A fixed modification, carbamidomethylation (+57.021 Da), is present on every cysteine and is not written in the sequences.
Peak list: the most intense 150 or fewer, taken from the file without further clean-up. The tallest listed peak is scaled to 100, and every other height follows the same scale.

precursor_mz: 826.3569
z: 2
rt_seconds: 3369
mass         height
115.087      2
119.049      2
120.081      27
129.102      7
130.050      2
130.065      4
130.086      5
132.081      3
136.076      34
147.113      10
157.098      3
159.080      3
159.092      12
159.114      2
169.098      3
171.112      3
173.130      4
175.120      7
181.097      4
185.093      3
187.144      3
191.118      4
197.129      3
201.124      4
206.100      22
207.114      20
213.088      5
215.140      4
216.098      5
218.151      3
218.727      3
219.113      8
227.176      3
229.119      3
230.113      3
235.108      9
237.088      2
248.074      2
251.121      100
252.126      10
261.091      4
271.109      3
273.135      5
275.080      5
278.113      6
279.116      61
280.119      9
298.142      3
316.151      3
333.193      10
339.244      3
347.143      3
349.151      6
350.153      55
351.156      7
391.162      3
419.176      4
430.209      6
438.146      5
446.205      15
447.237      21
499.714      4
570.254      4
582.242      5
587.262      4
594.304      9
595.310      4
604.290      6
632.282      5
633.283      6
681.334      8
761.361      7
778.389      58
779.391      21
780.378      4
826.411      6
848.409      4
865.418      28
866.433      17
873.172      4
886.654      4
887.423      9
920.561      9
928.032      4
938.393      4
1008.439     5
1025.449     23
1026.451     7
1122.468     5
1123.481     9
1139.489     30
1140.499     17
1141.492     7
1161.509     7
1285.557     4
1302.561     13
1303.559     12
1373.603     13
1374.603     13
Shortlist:
#1 MFAYNCSPSFNWK - 99%
Mods: only the fixed ones
Formula: C76H102N18O20S2
Error: +2.0 ppm
Backbone bonds with an ion: 11 of 12
Precursor neutral mass: 1650.699 Da
Order taken from the database: M1-F2
Interpreted peaks: 120.081 Imm-F, 129.102 y1-H2O+, 130.086 y1-NH3+, 136.076 Imm-Y, 147.113 y1+, 157.098 int SP-CO, 159.092 Imm-W, 185.093 int SP, 191.118 int FA-CO, 207.114 int AY-CO, 219.113 int FA, 235.108 int AY, 251.121 a2+, 252.126 a2+ isotope, 275.080 int NC, 278.113 int YN, 279.116 b2+, 280.119 b2+ isotope, 333.193 y2+, 349.151 int AYN, 350.153 b3+, 351.156 b3+ isotope, 430.209 y3-NH3+, 438.146 int YNC, 446.205 int PSFN, 447.237 y3+, 570.254 y9++, 594.304 y4+, 595.310 y4+ isotope, 632.282 int PSFNW, 681.334 y5+, 761.361 y6-NH3+, 778.389 y6+, 779.391 y6+ isotope, 865.418 y7+, 1008.439 y8-NH3+, 1025.449 y8+, 1026.451 y8+ isotope, 1122.468 y9-NH3+, 1139.489 y9+, 1140.499 y9+ isotope, 1302.561 y10+, 1303.559 y10+ isotope, 1373.603 y11+, 1374.603 y11+ isotope

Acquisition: The peptides result from digestion with trypsin. Frag. method: HCD.